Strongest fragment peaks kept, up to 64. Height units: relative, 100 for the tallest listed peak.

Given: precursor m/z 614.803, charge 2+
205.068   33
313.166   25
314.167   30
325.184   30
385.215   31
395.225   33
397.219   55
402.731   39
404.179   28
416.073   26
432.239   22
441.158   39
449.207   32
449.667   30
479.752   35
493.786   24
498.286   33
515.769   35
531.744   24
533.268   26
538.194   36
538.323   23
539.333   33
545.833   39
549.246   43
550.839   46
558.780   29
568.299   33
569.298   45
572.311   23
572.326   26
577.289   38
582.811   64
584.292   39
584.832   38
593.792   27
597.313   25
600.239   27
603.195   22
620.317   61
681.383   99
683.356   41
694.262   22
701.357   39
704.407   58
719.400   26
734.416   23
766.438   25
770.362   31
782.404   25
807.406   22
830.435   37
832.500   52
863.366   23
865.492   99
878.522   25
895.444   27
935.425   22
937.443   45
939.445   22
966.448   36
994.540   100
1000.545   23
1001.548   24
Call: SM[+15.9949]EALIHHFK - highly likely
Share of listed intensity explained: 18%
Backbone bonds with an ion: 5 of 9
From protein: NADH-quinone oxidoreductase subunit D (nuoD, Q9A6X4)
Protein positions: 309-318
Species: Caulobacter vibrioides
Precursor neutral mass: 1227.591 Da
What each peak is:
- 568.299: y4
- 582.811: parent-CH4SO(2+)
- 681.383: y5
- 865.492: y7
- 935.425: b8
- 994.540: y8

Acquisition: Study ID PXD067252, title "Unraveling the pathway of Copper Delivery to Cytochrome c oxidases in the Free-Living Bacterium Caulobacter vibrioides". Derived from Caulobacter vibrioides NA1000. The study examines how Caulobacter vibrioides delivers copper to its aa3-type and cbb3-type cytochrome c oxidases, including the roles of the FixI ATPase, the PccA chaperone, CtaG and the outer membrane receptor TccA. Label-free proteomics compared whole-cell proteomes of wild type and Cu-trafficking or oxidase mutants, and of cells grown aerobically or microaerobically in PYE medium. Peptides were generated by digestion with trypsin. What were the spectra measured on? timsTOF Pro.